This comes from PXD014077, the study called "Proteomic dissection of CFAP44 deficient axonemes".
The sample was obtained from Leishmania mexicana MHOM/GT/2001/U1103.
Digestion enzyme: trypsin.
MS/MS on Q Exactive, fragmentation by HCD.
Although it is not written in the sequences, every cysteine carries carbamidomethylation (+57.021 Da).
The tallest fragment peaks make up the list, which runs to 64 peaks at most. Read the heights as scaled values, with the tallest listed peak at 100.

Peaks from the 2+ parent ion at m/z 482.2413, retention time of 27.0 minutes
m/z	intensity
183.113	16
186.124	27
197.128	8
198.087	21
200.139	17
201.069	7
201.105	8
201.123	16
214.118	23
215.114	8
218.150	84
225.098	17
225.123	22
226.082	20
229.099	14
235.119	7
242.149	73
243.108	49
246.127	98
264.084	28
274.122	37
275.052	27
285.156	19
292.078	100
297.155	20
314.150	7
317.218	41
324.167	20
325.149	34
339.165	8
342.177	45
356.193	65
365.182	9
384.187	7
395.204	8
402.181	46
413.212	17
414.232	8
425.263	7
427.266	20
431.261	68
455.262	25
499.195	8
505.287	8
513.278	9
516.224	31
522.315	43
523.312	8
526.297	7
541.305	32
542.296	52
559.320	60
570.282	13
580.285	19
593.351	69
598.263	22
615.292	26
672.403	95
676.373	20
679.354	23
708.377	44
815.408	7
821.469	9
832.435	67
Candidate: MCIQNVAK
Est. probability: 0.99
Modified residues: only the fixed ones
Precursor error: +0.3 ppm
Protein match: Coatomer subunit alpha (LMXM_33_4310, E9B5M6)
Location: 417-424
Neutral mass: 962.468 Da
Ions assigned:
183.113	16	?
186.124	27	?
197.128	8	?
198.087	21	?
200.139	17	y2-H2O
201.069	7	?
201.105	8	?
201.123	16	y2-NH3
214.118	23	?
215.114	8	?
218.150	84	y2
225.098	17	?
225.123	22	?
226.082	20	?
229.099	14	?
235.119	7	?
242.149	73	?
243.108	49	?
246.127	98	?
264.084	28	a2
274.122	37	?
275.052	27	?
285.156	19	int(NVA)
292.078	100	b2
297.155	20	?
314.150	7	?
317.218	41	y3
324.167	20	?
325.149	34	?
339.165	8	?
342.177	45	int(QNV)
356.193	65	int(IQN)
365.182	9	?
384.187	7	?
395.204	8	?
402.181	46	int(CIQ)
413.212	17	int(QNVA)
414.232	8	y4-NH3
425.263	7	?
427.266	20	?
431.261	68	y4
455.262	25	int(IQNV)
499.195	8	?
505.287	8	?
513.278	9	?
516.224	31	int(CIQN)
522.315	43	?
523.312	8	?
526.297	7	?
541.305	32	?
542.296	52	y5-NH3
559.320	60	y5
570.282	13	?
580.285	19	?
593.351	69	?
598.263	22	?
615.292	26	?
672.403	95	y6
676.373	20	?
679.354	23	?
708.377	44	?
815.408	7	y7-NH3
821.469	9	?
832.435	67	y7